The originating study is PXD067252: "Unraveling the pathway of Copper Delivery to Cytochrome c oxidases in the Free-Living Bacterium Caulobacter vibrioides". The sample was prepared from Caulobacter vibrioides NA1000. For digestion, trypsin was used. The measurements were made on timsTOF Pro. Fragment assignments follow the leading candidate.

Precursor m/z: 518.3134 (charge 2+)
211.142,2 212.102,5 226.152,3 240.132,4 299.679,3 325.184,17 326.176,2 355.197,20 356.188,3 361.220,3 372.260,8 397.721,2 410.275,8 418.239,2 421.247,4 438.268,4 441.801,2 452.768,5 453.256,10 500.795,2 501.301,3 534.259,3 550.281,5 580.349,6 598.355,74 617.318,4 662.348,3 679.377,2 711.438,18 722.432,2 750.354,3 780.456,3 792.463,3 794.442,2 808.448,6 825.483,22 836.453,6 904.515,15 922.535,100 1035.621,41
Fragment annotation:
| m/z | ion |
|---|---|
| 922.54 | y8 |
| 598.36 | y5 |
| 1035.62 | prec |
| 825.48 | y7 |
| 355.20 | int. PEK |
| 711.44 | y6 |
| 325.18 | b3 |
| 904.52 | y8-H2O |
| 453.26 | y8-NH3²⁺ |
| 410.28 | a4 |
| 372.26 | y3 |
| 808.45 | y7-NH3 |
| 580.35 | y5-H2O |
| 452.77 | y8-H2O²⁺ |
| 212.10 | int. PN |
| 438.27 | b4 |
| 421.25 | b4-NH3 |
| 501.30 | y4 |
| 792.46 | b7 |
| 299.68 | y5²⁺ |
| 226.15 | y2-H2O |
| 679.38 | int. PNLPEK |
| 211.14 | b2 |
Top candidate: IPNLPEKPK, confident
Modifications: none
Elemental formula: C48H82N12O13
Backbone bonds with an ion: 7 of 8
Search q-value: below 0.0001
Source protein: NADH-quinone oxidoreductase chain E (nuoE, A0A0H3C808)
Protein positions: 211-219
Observed mass: 1034.612 Da